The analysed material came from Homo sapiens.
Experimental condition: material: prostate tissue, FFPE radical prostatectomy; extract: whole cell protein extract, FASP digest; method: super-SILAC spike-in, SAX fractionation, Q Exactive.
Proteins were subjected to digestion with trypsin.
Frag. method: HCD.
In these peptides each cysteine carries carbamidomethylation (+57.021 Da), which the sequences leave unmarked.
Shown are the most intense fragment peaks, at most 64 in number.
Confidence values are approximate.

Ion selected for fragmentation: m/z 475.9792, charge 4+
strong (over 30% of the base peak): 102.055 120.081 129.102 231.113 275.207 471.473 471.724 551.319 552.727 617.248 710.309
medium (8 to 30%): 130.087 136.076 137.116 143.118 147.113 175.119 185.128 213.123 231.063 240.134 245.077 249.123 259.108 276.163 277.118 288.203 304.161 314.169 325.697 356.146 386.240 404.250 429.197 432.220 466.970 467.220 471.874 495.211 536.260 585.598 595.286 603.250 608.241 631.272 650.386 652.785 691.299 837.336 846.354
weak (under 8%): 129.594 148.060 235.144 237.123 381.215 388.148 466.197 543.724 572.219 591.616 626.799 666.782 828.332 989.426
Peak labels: 147.11 y1 +K; 275.21 y2 +K; 404.25 y3 +E; 551.32 y4 +F; 276.16 y4++; 650.39 y5 +V; 325.70 y5++; 277.12 b2 +EF; 585.60 b14+++; 129.10 y1-H2O; 130.09 y1-NH3; 129.59 y2-NH3++; 386.24 y3-H2O; 381.22 y6-H2O++; 259.11 b2-H2O; 388.15 b3-H2O; 631.27 b5-H2O; 989.43 b8-H2O; 495.21 b8-H2O++; 552.73 b9-H2O++; 617.25 b10-H2O++; 666.78 b11-H2O++; 102.06 a1; 249.12 a2; 471.47 parent-H2O++++; 471.72 parent-NH3++++; 231.06 int. DD; 245.08 int. DE; 120.08 Imm-F
Rank 1: EFEKDKDDDEVFEKK (99%)
Molecular formula: C83H125N19O32; Species: Homo sapiens; Precursor neutral mass: 1899.888 Da